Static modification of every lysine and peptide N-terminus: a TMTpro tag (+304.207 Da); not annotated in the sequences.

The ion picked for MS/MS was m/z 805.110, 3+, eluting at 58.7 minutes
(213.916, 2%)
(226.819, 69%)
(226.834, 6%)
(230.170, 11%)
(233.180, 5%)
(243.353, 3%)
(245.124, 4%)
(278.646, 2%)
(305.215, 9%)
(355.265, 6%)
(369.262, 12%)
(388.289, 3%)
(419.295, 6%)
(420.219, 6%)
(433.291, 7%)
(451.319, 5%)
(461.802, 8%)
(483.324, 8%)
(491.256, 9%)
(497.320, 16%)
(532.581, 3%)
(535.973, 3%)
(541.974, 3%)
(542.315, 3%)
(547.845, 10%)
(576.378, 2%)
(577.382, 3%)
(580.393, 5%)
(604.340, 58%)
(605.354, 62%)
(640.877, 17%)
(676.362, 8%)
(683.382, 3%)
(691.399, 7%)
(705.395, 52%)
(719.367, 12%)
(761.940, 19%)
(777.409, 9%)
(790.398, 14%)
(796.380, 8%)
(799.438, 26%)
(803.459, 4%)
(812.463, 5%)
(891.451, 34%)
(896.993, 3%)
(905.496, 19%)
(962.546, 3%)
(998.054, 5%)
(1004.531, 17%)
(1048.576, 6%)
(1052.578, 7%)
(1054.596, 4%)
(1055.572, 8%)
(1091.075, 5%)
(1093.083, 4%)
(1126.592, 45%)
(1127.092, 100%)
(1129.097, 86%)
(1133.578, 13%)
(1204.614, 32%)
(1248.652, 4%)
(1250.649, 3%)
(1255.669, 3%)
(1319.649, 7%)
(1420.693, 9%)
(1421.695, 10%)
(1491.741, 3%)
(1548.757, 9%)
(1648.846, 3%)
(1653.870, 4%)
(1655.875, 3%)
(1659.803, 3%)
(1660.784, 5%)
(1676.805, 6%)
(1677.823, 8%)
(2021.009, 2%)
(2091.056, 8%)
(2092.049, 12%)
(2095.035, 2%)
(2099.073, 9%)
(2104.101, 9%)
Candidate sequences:
1. KQGATDAEITADLASASR (prob. 0.99)
Elemental formula: C89[13C]14H175N25[15N]4O36
Cleavages seen: 14 of 17
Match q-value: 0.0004
Source protein: Alpha-amylase (malA, Q6MKU9)
Annotated peaks:
y4: 420.22
y5: 491.26
y6: 604.34
y7: 719.37
y8: 790.40
y9: 891.45
y10: 1004.53
y11: 1133.58
y12: 1204.61
y13: 1319.65
y14: 1420.69
y15: 1491.74
y16: 1548.76
y17: 1676.81
b1++: 369.26
b2++: 433.29
b3++: 461.80
b4++: 497.32
b5++: 547.85
b6++: 605.35
b7++: 640.88
b8++: 705.40
b9++: 761.94
b10++: 812.46
b12++: 905.50
y2-NH3: 245.12
b10-H2O++: 803.46
precursor-NH3+++: 799.44
cleaved tag: 305.22
y14 iso1: 1421.70

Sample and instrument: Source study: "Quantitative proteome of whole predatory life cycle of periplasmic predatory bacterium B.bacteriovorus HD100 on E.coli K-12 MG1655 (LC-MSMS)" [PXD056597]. Sample source (organism): Bdellovibrio bacteriovorus HD100. Sample details: strain: HD100 and K-12 MG1655; material: cell pellet; genotype: wild type; medium: Ca/HEPES buffer. Peptides were produced with trypsin as the protease. MS used: Orbitrap Fusion Lumos.